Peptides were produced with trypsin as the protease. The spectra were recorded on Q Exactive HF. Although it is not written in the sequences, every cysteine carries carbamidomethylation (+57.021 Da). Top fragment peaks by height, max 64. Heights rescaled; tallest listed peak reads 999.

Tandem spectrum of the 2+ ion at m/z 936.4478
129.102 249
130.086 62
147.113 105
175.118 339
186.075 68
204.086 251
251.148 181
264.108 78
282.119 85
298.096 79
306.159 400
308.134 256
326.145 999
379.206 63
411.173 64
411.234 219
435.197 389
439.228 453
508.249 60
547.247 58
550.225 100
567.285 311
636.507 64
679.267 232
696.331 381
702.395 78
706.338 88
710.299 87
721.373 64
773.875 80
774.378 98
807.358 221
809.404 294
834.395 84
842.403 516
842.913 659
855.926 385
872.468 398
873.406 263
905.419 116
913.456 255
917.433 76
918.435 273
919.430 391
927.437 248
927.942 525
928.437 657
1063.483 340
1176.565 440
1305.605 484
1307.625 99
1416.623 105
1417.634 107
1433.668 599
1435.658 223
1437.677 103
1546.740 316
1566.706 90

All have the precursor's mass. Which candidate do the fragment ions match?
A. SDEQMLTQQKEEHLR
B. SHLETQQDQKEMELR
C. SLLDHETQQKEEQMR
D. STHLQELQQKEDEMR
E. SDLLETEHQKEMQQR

Best fit: D

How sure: 99%
What each peak is: 175.118: y1 | 251.148: HL internal | 306.159: y2 | 308.134: b3-H2O | 326.145: b3 | 379.206: HLQ internal | 411.234: a4 | 435.197: y3 | 439.228: b4 | 508.249: HLQE internal | 550.225: y4 | 567.285: b5 | 679.267: y5 | 696.331: b6 | 773.875: y12^2+ | 774.378: y12^2+ M+1 | 807.358: y6 | 809.404: b7 | 842.403: y13^2+ | 927.437: parent-H2O^2+ | 927.942: parent-NH3^2+ | 928.437: parent-NH3^2+ M+1 | 1063.483: y8 | 1176.565: y9 | 1305.605: y10 | 1416.623: y11-NH3 | 1417.634: y11-NH3 M+1 | 1433.668: y11 | 1437.677: b12 | 1546.740: y12 | 1566.706: b13